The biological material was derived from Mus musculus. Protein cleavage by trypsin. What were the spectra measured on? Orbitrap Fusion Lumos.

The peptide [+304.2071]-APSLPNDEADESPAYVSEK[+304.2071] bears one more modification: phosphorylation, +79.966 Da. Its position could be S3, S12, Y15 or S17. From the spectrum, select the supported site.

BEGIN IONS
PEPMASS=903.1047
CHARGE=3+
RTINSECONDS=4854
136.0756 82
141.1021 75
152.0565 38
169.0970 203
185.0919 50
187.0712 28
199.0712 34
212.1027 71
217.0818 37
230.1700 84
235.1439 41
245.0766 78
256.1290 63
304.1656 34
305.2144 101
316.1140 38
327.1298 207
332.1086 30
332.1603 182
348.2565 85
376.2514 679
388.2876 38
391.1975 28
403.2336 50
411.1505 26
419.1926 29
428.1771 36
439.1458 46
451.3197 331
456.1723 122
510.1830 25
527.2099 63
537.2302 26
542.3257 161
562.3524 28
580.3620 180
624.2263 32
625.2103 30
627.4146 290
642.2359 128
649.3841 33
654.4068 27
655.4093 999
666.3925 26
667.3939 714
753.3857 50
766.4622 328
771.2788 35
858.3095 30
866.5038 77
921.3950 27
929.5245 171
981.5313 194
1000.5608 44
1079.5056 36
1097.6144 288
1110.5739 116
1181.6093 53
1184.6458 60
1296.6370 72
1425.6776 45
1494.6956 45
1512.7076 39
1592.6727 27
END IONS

When tested against b4 at 753.3857, b7 at 1079.5056 and y8 at 1184.6458, the placement at S3 holds and the placement at S12 does not. Ion evidence (y5 at 929.5245, y7 at 1097.6144 and y8 at 1184.6458) fits S3, not Y15. A modification at S3 accounts for y3 at 667.3939, y4 at 766.4622 and y7 at 1097.6144, whereas one at S17 does not. The modified residue is S3: [+304.2071]-APS[+79.9663]LPNDEADESPAYVSEK[+304.2071].

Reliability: almost certain
Assigned peaks: 136.0756 is immonium Y, 141.1021 is int PA-CO, 169.0970 is int PA, 185.0919 is int SP, 187.0712 is int AD, 199.0712 is int ES-H2O, 212.1027 is int PN, 217.0818 is int ES, 245.0766 is int DE, 256.1290 is int SPA, 305.2144 is whole tag, 316.1140 is int DEA, 327.1298 is int PND, 332.1086 is int DES, 332.1603 is int PAY, 348.2565 is a1, 376.2514 is b1, 419.1926 is int SPAY, 451.3197 is y1, 456.1723 is int PNDE, 527.2099 is int PNDEA, 542.3257 is b3-H3PO4, 562.3524 is y2-H2O, 580.3620 is y2, 642.2359 is int PNDEAD, 649.3841 is y3-H2O, 655.4093 is b4-H3PO4, 667.3939 is y3, 753.3857 is b4, 766.4622 is y4, 866.5038 is b6-H3PO4, 929.5245 is y5, 981.5313 is b7-H3PO4, 1000.5608 is y6, 1079.5056 is b7, 1097.6144 is y7, 1110.5739 is b8-H3PO4, 1181.6093 is b9-H3PO4, 1184.6458 is y8, 1296.6370 is b10-H3PO4, 1425.6776 is b11-H3PO4, 1512.7076 is b12-H3PO4, 1592.6727 is b12-H2O